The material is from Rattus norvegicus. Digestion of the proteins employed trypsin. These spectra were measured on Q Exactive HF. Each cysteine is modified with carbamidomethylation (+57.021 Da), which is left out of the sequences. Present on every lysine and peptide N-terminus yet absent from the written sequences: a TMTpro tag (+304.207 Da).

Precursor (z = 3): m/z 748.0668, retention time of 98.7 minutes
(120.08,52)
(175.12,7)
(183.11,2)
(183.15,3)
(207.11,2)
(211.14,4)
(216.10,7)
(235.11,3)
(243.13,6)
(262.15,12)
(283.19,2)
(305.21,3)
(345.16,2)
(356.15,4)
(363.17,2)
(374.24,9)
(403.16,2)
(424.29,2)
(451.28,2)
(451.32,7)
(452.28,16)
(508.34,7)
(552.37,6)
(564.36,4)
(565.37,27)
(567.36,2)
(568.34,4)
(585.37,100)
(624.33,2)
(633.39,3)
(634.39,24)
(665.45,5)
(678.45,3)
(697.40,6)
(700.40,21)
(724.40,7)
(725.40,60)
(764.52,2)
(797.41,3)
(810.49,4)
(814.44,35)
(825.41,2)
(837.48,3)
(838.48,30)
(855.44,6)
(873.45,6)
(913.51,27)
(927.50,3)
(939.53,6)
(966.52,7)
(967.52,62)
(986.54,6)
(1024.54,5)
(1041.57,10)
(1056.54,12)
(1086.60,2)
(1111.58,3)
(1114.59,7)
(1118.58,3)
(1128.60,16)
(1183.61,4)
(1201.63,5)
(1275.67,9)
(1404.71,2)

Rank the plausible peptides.
1) FLCLEFSQVNDPLISR (0.99)

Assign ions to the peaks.
y1+ +R (175.12) | y2+ +S (262.15) | y5+ +PLI (585.37) | y6+ +D (700.40) | y7+ +N (814.44) | y8+ +V (913.51) | y9+ +Q (1041.57) | y10+ +S (1128.60) | y11+ +F (1275.67) | y12+ +E (1404.71) | b1+ +F (452.28) | b2+ +L (565.37) | b3+ +C (725.40) | b4+ +L (838.48) | b5+ +E (967.52) | b6+ +F (1114.59) | b7+ +S (1201.63) | y5-H2O+ (567.36) | y5-NH3+ (568.34) | y7-NH3+ (797.41) | y9-NH3+ (1024.54) | y10-NH3+ (1111.58) | b7-H2O+ (1183.61) | a1+ (424.29) | a3+ (697.40) | a4+ (810.49) | a5+ (939.53) | a6+ (1086.60) | int. PL-CO (183.15) | int. FS-CO (207.11) | int. PL (211.14) | int. SQ (216.10) | int. FS (235.11) | int. LE (243.13) | int. FSQ-H2O (345.16) | int. FSQ (363.17) | int. CLE (403.16) | imm(F) (120.08) | whole tag (305.21)

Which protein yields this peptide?
2-methoxy-6-polyprenyl-1,4-benzoquinol methylase, mitochondrial (Coq5, Q4G064), residues 242 to 257.

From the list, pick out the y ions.
y1, y2, y5, y6, y7, y8, y9, y10, y11 and y12.

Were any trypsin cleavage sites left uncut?
No.